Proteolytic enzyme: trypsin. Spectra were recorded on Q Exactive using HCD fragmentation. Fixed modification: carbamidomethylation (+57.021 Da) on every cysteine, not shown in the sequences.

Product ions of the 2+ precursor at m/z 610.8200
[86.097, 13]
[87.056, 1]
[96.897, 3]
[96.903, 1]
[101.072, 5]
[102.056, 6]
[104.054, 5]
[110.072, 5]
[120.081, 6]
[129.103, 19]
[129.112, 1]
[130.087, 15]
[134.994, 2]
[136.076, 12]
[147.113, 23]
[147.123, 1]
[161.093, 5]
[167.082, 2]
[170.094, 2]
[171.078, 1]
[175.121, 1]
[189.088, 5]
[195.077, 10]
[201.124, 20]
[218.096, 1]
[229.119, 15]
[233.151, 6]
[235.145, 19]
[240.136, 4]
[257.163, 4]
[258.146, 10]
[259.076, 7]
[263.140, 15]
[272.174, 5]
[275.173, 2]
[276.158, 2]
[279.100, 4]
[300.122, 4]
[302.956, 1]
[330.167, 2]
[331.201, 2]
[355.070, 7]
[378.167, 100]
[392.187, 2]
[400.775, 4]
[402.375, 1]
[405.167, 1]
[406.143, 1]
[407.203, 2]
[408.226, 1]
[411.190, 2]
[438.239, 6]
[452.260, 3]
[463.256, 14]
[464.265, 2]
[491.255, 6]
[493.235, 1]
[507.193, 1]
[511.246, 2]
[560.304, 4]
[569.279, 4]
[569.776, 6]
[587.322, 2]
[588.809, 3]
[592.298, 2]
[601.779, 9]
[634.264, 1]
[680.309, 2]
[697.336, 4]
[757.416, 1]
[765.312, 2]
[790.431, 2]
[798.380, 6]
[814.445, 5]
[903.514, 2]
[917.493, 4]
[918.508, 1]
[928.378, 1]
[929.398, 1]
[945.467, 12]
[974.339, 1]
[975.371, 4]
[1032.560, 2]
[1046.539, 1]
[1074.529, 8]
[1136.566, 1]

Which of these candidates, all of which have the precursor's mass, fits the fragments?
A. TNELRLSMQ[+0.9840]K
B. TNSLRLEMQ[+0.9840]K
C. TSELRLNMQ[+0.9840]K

The answer is C, TSELRLNMQ[+0.9840]K.

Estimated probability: 90%
Identified fragments:
- y1 +K, 147.113
- y2 +Q[+0.9840], 276.158
- y3 +M, 407.203
- y6 +RLN, 790.431
- y7 +L, 903.514
- y7^2, 452.260
- y8 +E, 1032.560
- y9^2 +S, 560.304
- b2 +TS, 189.088
- b5 +ELR, 587.322
- b7 +LN, 814.445
- b9 +MQ[+0.9840], 1074.529
- y1-H2O, 129.103
- y1-NH3, 130.087
- y2-H2O, 258.146
- b2-H2O, 171.078
- b3-H2O, 300.122
- a2, 161.093
- a9, 1046.539
- SEL internal, 330.167
- imm. L/I, 86.097
- imm. N, 87.056
- imm. E, 102.056
- imm. M, 104.054